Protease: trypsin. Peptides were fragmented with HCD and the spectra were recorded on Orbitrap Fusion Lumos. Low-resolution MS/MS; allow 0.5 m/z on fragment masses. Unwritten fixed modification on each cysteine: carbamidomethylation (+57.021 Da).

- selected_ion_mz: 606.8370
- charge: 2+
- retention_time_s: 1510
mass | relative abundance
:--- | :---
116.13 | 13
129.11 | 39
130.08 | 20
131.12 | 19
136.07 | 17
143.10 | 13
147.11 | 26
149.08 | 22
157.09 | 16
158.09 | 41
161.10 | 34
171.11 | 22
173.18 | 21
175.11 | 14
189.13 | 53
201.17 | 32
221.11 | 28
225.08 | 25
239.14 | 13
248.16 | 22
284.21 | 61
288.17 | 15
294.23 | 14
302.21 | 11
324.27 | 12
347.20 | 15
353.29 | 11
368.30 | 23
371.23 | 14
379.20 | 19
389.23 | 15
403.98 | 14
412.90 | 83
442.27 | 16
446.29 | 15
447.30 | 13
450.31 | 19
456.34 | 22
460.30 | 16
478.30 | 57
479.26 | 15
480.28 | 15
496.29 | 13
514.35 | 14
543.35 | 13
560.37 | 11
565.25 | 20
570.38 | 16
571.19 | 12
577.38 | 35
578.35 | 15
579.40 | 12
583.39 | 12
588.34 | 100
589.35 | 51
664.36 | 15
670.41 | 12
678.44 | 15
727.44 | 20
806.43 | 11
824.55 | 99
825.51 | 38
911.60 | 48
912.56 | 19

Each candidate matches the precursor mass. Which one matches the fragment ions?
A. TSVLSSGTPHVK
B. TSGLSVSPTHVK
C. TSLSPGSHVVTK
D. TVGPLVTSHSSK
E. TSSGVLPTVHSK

Option C. The b and y ions that match come to 4 for A, 3 for B, 15 for C, 4 for D and 4 for E.

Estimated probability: 99%
Peak assignments: 147.11 -> y1, 248.16 -> y2, 347.20 -> y3, 446.29 -> y4, 583.39 -> y5, 670.41 -> y6, 727.44 -> y7, 824.55 -> y8, 412.90 -> y8(2+), 911.60 -> y9, 456.34 -> y9(2+), 189.13 -> b2, 302.21 -> b3, 389.23 -> b4, 543.35 -> b6, 129.11 -> y1-18, 171.11 -> b2-18, 284.21 -> b3-18, 371.23 -> b4-18, 161.10 -> a2, 825.51 -> y8 13C, 912.56 -> y9 13C